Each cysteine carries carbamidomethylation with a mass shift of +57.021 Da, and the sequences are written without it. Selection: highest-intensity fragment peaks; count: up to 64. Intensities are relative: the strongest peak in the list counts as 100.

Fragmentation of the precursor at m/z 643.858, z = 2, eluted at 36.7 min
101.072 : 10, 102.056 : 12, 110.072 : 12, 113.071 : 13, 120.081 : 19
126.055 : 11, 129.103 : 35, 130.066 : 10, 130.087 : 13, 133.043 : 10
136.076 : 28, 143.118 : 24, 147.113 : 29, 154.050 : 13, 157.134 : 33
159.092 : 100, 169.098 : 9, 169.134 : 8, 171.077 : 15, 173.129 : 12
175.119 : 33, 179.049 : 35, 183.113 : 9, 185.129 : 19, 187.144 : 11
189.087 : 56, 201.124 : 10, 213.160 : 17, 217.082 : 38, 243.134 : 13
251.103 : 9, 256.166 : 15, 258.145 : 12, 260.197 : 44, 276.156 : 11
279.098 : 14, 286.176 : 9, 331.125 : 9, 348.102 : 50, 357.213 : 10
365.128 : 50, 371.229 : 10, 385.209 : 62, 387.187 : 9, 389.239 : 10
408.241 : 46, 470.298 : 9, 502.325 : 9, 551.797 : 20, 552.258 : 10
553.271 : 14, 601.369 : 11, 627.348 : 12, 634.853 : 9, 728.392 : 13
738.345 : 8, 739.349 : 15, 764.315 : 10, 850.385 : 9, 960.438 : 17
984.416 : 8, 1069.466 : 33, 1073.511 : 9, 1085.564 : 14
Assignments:
- y1, 175.119
- y6++, 408.241
- y9++, 551.797
- b2, 185.129
- b3, 286.176
- b4, 357.213
- y9-NH3, 1085.564
- a2, 157.134
- precursor-H2O++, 634.853
- imm. E, 102.056
ID: AITADLEELRR
Reliability: 0.98
Calculated mass: 1285.6990 Da | Protein match: Leucine-rich repeat flightless-interacting protein 2-like (LOC116294515, A0A6P8HS56) | Residues: 282-292

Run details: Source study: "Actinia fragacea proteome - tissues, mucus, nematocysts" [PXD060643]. The sample was taken from Actinia fragacea. Sample conditions: extract: SDT buffer protein extract, trypsin digest. Proteins were subjected to digestion with trypsin. Instrument: Q Exactive HF (fragmentation by HCD).